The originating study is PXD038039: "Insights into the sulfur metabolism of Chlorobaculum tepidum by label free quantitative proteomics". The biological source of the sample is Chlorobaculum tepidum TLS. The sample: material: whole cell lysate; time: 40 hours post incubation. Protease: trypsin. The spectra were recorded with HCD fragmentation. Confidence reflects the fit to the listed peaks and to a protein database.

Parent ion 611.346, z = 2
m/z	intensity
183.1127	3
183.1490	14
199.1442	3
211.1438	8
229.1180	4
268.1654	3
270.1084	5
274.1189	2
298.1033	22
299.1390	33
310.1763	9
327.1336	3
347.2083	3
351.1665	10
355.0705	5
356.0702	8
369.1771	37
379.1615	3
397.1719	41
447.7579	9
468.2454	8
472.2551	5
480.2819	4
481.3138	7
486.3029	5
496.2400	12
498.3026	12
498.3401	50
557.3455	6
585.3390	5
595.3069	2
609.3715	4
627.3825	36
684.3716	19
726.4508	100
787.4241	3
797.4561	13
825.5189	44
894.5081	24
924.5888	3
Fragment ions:
m/z 498.3401: y4
m/z 627.3825: y5
m/z 726.4508: y6
m/z 825.5189: y7
m/z 924.5888: y8
m/z 298.1033: b3
m/z 397.1719: b4
m/z 496.2400: b5
m/z 595.3069: b6
m/z 481.3138: y4-NH3
m/z 609.3715: y5-H2O
m/z 379.1615: b4-H2O
m/z 270.1084: a3
m/z 369.1771: a4
m/z 468.2454: a5
m/z 183.1490: internal PL-CO
m/z 199.1442: internal VV
m/z 211.1438: internal PL
m/z 229.1180: internal EV
Suggested sequence: [-17.0265]-QGEVVVEPLIR 99%
Mods: cyclisation to pyroglutamate on the N-terminus
Calculated mass: 1220.6765 Da
Share of listed intensity explained: 69%
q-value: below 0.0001
Protein: Citrate lyase, subunit2 (CT1088, Q8KDG2)
Residues: 348-358
Neutral mass: 1220.677 Da